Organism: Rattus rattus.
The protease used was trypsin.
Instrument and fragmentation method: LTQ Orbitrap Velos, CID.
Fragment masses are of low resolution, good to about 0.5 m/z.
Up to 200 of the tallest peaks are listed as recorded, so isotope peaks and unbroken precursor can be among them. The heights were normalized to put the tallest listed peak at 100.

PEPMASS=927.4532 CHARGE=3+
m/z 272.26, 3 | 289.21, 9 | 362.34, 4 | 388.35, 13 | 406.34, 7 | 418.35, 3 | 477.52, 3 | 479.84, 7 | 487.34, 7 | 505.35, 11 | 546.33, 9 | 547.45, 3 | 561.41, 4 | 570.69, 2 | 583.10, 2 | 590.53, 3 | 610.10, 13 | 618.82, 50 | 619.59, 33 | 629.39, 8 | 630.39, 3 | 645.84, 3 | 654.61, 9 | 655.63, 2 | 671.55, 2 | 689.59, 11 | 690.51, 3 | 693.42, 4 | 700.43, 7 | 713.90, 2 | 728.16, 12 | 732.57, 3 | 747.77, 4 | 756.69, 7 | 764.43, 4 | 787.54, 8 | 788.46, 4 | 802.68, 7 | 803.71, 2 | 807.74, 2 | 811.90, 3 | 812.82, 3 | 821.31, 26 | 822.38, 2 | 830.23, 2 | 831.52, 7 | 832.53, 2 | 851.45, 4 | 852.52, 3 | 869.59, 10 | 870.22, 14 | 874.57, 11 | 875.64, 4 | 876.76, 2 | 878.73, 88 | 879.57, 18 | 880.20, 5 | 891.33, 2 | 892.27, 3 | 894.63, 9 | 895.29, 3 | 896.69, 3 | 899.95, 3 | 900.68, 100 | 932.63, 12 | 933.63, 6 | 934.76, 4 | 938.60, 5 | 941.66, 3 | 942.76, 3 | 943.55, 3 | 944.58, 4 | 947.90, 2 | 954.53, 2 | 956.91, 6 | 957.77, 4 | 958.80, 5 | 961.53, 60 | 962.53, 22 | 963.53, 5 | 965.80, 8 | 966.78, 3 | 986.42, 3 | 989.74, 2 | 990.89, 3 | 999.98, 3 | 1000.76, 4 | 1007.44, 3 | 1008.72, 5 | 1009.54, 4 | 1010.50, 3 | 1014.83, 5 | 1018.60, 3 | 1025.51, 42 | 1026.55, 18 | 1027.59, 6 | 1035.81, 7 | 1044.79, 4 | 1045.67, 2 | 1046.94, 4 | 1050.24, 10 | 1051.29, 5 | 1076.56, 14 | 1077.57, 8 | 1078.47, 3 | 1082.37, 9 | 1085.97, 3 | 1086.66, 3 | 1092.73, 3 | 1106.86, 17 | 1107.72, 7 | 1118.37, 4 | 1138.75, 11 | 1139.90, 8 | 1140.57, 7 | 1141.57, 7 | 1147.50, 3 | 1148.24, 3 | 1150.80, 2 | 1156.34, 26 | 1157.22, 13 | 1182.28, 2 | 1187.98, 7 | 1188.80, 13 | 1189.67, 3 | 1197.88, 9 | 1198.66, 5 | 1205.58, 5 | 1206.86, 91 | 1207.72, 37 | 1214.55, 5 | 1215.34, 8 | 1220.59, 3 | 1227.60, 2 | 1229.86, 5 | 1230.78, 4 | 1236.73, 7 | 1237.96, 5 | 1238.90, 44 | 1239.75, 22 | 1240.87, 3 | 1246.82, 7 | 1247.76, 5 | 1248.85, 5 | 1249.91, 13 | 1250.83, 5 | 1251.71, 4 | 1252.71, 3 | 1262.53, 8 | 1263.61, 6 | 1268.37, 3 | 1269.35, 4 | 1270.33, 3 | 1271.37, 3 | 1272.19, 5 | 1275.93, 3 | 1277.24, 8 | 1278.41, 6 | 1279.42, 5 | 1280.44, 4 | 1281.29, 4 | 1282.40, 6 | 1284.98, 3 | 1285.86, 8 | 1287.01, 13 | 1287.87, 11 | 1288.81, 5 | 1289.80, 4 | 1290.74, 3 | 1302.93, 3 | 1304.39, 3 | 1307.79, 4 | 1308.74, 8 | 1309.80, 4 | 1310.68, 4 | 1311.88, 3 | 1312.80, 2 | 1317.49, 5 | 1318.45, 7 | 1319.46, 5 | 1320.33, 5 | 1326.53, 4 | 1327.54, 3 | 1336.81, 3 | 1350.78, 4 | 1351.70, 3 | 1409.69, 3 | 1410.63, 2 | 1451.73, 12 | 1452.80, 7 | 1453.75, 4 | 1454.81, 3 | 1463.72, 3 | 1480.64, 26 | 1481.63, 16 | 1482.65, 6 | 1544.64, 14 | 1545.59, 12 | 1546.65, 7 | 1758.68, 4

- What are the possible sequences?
  1) [iTRAQ8plex]-TVLAIRYDAFGEDSSSAM[Oxidation]GAENR [near certain]

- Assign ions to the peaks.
  878.73: b13²⁺
618.82: b8²⁺
1025.51: y10
821.31: b12²⁺ or y16-H2O²⁺
1026.55: y10 M+1
1544.64: y15
1545.59: y15 M+1
728.16: b10²⁺
505.35: b2
689.59: b4
1138.75: y21²⁺
869.59: b13-H2O²⁺
546.33: y5
289.21: y2
654.61: b9²⁺ or y18-H2O³⁺
1082.37: y20²⁺
802.68: b5
1236.73: b8
406.34: b1
1140.57: y11
938.60: y9
958.80: b6
851.45: y8
764.43: y7
1307.79: b9
1326.53: y13
693.42: y6
547.45: y5 M+1
1327.54: y13 M+1
418.35: y3
690.51: b4 M+1
852.52: y8 M+1
803.71: b5 M+1

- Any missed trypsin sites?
  1 missed, following R6.

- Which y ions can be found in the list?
  y2, y3, y5, y6, y7, y8, y9, y10, y11, y13, y15, y20 and y21.

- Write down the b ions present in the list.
  b1, b2, b4, b5, b6, b8, b9, b10 and b13.

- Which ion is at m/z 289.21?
  The peak at m/z 289.21 comes from y2, that is, the last 2 residues (NR), charge 1+.